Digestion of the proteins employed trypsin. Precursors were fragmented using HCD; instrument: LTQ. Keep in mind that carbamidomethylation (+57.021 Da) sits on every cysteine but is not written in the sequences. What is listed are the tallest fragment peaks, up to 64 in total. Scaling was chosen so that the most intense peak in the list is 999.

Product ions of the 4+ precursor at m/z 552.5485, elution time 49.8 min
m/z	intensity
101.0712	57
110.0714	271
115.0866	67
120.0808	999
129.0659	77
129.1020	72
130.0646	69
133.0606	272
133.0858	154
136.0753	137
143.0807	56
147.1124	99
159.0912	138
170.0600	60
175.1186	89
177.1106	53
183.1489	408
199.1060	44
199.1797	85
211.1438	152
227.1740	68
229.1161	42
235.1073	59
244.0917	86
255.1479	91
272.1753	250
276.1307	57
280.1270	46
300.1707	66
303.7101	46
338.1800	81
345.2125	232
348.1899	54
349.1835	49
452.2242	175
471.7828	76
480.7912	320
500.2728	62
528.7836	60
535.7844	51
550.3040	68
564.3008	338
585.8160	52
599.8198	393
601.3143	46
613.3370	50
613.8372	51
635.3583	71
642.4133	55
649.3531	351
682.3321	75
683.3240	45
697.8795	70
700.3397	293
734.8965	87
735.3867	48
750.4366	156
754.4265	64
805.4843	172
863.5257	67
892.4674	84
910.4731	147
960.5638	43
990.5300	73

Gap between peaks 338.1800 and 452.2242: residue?
A gap of 114.0442 fits asparagine (N), residue mass 114.0429.

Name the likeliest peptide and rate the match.
AGDLVHQIGVHAVPIFTNYR
P(correct): 99%

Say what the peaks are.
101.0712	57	a2
110.0714	271	H immonium
115.0866	67	unassigned
120.0808	999	F immonium
129.0659	77	b2
129.1020	72	unassigned
130.0646	69	unassigned
133.0606	272	unassigned
133.0858	154	unassigned
136.0753	137	Y immonium
143.0807	56	unassigned
147.1124	99	unassigned
159.0912	138	unassigned
170.0600	60	unassigned
175.1186	89	y1
177.1106	53	unassigned
183.1489	408	internal-PI-CO
199.1060	44	unassigned
199.1797	85	unassigned
211.1438	152	internal-PI
227.1740	68	unassigned
229.1161	42	internal-DL
235.1073	59	unassigned
244.0917	86	b3
255.1479	91	unassigned
272.1753	250	unassigned
276.1307	57	unassigned
280.1270	46	unassigned
300.1707	66	unassigned
303.7101	46	unassigned
338.1800	81	y2
345.2125	232	unassigned
348.1899	54	unassigned
349.1835	49	unassigned
452.2242	175	y3
471.7828	76	unassigned
480.7912	320	unassigned
500.2728	62	unassigned
528.7836	60	unassigned
535.7844	51	unassigned
550.3040	68	unassigned
564.3008	338	b11(2+)
585.8160	52	unassigned
599.8198	393	b12(2+)
601.3143	46	unassigned
613.3370	50	unassigned
613.8372	51	unassigned
635.3583	71	unassigned
642.4133	55	unassigned
649.3531	351	b13(2+)
682.3321	75	y5-H2O
683.3240	45	unassigned
697.8795	70	b14(2+)
700.3397	293	y5
734.8965	87	unassigned
735.3867	48	unassigned
750.4366	156	unassigned
754.4265	64	b15(2+)
805.4843	172	unassigned
863.5257	67	unassigned
892.4674	84	y7-H2O
910.4731	147	y7
960.5638	43	unassigned
990.5300	73	b10

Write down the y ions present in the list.
y1, y2, y3, y5 and y7.

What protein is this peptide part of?
Myrosinase-binding protein 2 (MBP2, Q9M5W9), residues 632 to 651 (not unique: other genes encoding it, 3).

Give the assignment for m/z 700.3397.
The ion y5 accounts for m/z 700.3397: the last 5 residues (FTNYR), charge 1+.